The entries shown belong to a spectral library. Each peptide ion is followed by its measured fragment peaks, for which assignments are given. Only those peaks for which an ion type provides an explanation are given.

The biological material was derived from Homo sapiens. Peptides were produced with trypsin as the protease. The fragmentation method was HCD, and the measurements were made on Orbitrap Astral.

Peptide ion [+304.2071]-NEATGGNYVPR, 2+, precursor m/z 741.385
[112.087]=27 imm R-17;[136.075]=44 imm Y;[158.092]=7 y1-17;[175.118]=40 y1;
[255.144]=48 y2-17;[272.171]=72 y2;[305.213]=17 intact tag;[354.211]=8 y3-17;
[371.240]=13 y3;[391.261]=8 a1;[419.256]=27 b1;[520.305]=18 a2;
[534.307]=17 y4;[548.299]=28 b2;[619.334]=44 b3;[631.316]=14 y5-17;
[702.371]=8 b4-18;[705.370]=8 y6;[720.382]=19 b4;[732.375]=12 prec-18^2;
[732.878]=14 prec-17^2;[762.387]=12 y7;[777.411]=9 b5;[834.429]=24 b6;
[863.438]=25 y8;[934.473]=100 y9;[948.469]=48 b7;[1063.514]=24 y10;
[1111.530]=29 b8;[1210.596]=13 b9
Chance of being right: 99%